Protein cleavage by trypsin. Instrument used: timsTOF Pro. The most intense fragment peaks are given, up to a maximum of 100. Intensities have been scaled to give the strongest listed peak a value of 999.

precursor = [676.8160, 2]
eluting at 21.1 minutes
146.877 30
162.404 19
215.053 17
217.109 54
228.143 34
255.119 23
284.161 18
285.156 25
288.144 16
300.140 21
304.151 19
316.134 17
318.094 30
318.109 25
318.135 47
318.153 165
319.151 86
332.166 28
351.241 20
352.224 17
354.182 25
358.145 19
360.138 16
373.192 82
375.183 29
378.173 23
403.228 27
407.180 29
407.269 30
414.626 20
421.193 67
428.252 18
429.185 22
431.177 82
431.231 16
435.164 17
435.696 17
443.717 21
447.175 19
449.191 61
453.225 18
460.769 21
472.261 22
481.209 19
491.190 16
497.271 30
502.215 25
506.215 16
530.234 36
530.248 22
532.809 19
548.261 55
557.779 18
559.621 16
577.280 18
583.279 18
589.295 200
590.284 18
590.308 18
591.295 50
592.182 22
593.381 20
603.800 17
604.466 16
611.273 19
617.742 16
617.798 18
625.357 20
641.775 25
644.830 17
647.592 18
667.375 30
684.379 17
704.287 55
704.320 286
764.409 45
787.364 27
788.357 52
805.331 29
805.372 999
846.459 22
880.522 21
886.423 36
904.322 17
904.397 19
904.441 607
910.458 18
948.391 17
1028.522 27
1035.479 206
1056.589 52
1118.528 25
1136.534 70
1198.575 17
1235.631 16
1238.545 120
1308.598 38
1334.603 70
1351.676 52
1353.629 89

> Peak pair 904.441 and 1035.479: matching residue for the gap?
A gap of 131.038 fits methionine (M), residue mass 131.040.

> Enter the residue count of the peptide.
Length: 12 residues.

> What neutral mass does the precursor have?
1351.617 Da, where the mass equals 2 times (m/z − 1.00728).

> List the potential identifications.
LCTMVTDGEVER, very high

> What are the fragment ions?
403.228 (y(3)), 589.295 (y(5)), 704.320 (y(6)), 805.372 (y(7)), 904.441 (y(8)), 1035.479 (y(9)), 1136.534 (y(10)), 318.153 (b(3)), 449.191 (b(4)), 548.261 (b(5)), 787.364 (y(7)-H2O), 788.357 (y(7)-NH3), 886.423 (y(8)-H2O), 443.717 (y(8)-H2O++), 1118.528 (y(10)-H2O), 611.273 (y(11)-H2O++), 300.140 (b(3)-H2O), 431.177 (b(4)-H2O), 530.248 (b(5)-H2O), 421.193 (a(4)), 332.166 (internal-TMV)

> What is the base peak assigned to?
m/z 805.372 is y(7): the last 7 residues (TDGEVER), charge 1+.

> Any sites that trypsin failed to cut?
The peptide contains none.

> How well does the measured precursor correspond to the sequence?
Error +4.6 ppm vs. calculated m/z 676.8129.